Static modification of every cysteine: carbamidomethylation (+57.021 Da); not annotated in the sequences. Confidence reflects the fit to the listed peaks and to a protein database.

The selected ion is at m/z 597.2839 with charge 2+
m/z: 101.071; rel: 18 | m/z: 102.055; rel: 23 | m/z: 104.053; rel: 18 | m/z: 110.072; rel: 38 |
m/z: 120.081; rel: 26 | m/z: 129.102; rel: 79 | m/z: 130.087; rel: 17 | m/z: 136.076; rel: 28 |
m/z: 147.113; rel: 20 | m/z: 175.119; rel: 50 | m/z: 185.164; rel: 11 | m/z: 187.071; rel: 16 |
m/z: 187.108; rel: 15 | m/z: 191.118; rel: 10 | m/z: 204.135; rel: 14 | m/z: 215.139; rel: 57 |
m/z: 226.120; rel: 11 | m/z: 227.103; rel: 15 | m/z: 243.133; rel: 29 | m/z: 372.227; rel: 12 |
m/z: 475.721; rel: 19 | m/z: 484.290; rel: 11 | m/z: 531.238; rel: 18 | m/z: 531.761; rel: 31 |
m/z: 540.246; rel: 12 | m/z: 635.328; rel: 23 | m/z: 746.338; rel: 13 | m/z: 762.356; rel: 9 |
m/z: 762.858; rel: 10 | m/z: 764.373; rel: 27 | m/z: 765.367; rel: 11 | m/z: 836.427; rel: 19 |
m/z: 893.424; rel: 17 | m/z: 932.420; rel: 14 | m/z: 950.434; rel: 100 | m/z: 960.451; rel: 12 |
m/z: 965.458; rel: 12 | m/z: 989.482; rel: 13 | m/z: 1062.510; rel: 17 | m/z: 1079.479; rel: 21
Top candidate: MPEFNAGDKGK (99%)
Modifications: none | Elemental formula: C51H80N14O17S | Share of listed intensity explained: 32% | Backbone bonds with an ion: 5 of 10 | Protein match: leucine--tRNA ligase (DPMN_112863, A0A9D4KH66) | Location: 1122-1132
Peak labels: 102.055 [imm. E], 104.053 [imm. M], 120.081 [imm. F], 129.102 [y(1)-H2O], 130.087 [y(1)-NH3], 147.113 [y(1)], 187.108 [y(2)-NH3], 204.135 [y(2)], 531.761 [y(10)^2], 836.427 [y(8)], 965.458 [y(9)], 1062.510 [y(10)]

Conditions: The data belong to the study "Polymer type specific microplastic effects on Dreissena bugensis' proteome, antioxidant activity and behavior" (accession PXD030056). The sample was taken from Dreissena rostriformis bugensis. Conditions of this sample: material: digestive gland. The proteins had been digested by trypsin. Recorded on Q Exactive HF-X.